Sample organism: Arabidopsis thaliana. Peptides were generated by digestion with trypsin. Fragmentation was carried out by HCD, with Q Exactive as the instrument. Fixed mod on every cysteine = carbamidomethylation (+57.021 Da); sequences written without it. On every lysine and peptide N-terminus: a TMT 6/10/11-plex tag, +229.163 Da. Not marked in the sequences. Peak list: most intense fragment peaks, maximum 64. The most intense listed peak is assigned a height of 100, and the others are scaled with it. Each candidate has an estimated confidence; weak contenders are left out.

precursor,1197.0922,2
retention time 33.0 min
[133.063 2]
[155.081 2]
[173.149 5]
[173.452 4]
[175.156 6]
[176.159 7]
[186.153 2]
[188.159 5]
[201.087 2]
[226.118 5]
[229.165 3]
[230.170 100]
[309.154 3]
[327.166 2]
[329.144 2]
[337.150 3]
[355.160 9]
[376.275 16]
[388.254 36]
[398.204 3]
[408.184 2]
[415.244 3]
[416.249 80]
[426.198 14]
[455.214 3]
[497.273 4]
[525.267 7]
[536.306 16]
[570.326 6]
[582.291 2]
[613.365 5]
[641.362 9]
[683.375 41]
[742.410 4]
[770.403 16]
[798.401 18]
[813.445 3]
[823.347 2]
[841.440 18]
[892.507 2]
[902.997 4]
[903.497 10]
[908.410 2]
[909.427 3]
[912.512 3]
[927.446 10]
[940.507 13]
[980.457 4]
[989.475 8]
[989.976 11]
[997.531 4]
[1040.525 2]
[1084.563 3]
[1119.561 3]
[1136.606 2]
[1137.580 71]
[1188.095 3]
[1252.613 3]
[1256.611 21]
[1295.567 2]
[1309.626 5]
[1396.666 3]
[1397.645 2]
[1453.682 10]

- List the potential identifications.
  WPGAEAVGSGDPLEDFCK
Assignment confidence: 99%

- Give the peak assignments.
  cleaved tag at 230.170, b1 at 416.249, y7 at 1137.580, y3 at 683.375, a1 at 388.254, b11 at 1256.611, b6 at 841.440, y4 at 798.401, b5 at 770.403, y2 at 536.306, y1 at 376.275, int(PGAEA) at 426.198, b7 at 940.507, y17++ isotope at 989.976, y11 at 1453.682, y5 at 927.446, int(PGAE) at 355.160, b4 at 641.362, y17++ at 989.475, int(PGAEAV) at 525.267, b3 at 570.326, int(PGA) at 226.118, y9 at 1309.626, a4 at 613.365, a5 at 742.410, b8 at 997.531, a6 at 813.445, y8 at 1252.613, y5-H2O at 909.427, precursor-H2O++ at 1188.095, y10 at 1396.666, int(DPLE) at 455.214, y7-H2O at 1119.561, b9 at 1084.563, a7 at 912.512, int(PG) at 155.081, y6 at 1040.525, int(GAEA) at 329.144, int(AE) at 201.087

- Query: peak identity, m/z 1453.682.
  The annotation at m/z 1453.682 is y11, which stands for the last 11 residues (GSGDPLEDFCK), charge 1+.

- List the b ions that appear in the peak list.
  b1, b3, b4, b5, b6, b7, b8, b9 and b11.

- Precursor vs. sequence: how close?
  The theoretical m/z is 1197.0960, which gives an error of -3.2 ppm.

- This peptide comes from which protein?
  Glyceraldehyde-3-phosphate dehydrogenase GAPB, chloroplastic (GAPB, P25857), residues 418 to 435 (other genes whose proteins hold it: 2).